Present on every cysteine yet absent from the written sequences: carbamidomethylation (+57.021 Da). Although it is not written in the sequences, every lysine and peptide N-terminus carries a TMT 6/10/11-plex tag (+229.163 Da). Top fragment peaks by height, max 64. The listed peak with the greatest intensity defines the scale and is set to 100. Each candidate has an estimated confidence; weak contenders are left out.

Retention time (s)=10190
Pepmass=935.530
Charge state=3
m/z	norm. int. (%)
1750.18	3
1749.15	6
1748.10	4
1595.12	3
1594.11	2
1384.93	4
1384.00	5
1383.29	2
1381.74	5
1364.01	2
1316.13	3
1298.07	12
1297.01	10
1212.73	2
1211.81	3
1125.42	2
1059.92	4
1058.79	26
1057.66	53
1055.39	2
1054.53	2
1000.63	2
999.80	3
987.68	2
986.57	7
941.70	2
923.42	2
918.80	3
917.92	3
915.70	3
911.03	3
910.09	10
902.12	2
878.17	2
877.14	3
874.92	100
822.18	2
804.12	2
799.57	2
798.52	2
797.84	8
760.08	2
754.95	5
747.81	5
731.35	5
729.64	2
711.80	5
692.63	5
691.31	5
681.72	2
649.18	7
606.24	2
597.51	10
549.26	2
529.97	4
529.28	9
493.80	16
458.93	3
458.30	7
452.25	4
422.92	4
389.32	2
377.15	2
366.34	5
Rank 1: AACQALAAAPGPISPEAPLFALALVR
Chance of being right: 0.90
Not ruled out: none in contention
Formula: C125[13C]4H211N32[15N]O34S
Calculated mass: 2803.5621 Da
Backbone bonds with an ion: 8 of 25
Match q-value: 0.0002
Source protein: E3 ubiquitin-protein ligase listerin (PAPYR_2249, A0ABQ8UU07)
Residues: 1063-1088
Protein's organism: Paratrimastix pyriformis
Neutral mass: 2803.568 Da
Fragment matches:
458.30 y4
1297.01 y12
649.18 y12++
1384.00 y13
692.63 y13++
1594.11 y15
797.84 y15++
1748.10 y17
874.92 y17++
910.09 y18++
731.35 b5
915.70 b7
986.57 b8
493.80 b8++
1057.66 b9
529.28 b9++
1211.81 b11
754.95 b14++
597.51 b11-H2O++
987.68 b8 13C
1058.79 b9 13C
1212.73 b11 13C
1384.93 y13 13C
1749.15 y17 13C

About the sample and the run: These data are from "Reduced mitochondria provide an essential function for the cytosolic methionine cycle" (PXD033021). Organism(s): Paratrimastix pyriformis. Digestion of the proteins employed trypsin. Instrument: Orbitrap Fusion; fragmentation: CID. Fragment tolerance: 0.5 m/z.